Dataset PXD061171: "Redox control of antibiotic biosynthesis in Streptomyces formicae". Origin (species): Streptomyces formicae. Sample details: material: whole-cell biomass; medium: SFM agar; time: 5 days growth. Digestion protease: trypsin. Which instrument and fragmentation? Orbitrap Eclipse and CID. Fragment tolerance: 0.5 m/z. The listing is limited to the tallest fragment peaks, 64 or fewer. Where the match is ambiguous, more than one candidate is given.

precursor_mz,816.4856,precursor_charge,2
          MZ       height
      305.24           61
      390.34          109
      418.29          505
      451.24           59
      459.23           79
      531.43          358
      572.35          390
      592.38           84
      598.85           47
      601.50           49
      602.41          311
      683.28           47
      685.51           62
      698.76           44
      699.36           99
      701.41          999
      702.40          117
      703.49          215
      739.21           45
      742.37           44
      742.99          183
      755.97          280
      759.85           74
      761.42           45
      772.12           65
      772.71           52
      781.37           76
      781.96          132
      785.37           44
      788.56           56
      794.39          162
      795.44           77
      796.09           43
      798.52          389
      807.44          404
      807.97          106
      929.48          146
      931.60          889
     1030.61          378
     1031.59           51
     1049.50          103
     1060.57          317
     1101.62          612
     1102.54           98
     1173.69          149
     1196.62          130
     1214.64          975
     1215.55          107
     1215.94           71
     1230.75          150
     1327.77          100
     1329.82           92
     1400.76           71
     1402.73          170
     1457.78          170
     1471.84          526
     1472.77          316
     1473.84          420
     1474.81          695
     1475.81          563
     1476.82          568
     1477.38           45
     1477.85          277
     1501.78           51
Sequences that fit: {"(tmtpro)-LLATLDELGVQR": "very high, 99%"}
Modified residues: a TMTpro tag on the N-terminus; Monoisotopic mass: 1630.9579 Da; Share of listed intensity explained: 59%; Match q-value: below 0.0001; Protein: Decarboxylase (KY5_6653, A0A291QIY7); Precursor neutral mass: 1630.957 Da
Peak annotations: {"390.34": "a1", "418.29": "b1", "459.23": "y4", "531.43": "b2", "572.35": "y5", "598.85": "y11-18^2", "602.41": "b3", "683.28": "y6-18", "685.51": "b4-18", "701.41": "y6", "702.40": "y6 M+1", "703.49": "b4", "788.56": "a5", "798.52": "b5-18", "807.44": "p-18^2", "929.48": "y8", "931.60": "b6", "1030.61": "y9", "1031.59": "y9 M+1", "1060.57": "b7", "1101.62": "y10", "1102.54": "y10 M+1", "1173.69": "b8", "1196.62": "y11-18", "1214.64": "y11", "1215.55": "y11 M+1", "1230.75": "b9", "1329.82": "b10", "1457.78": "b11"}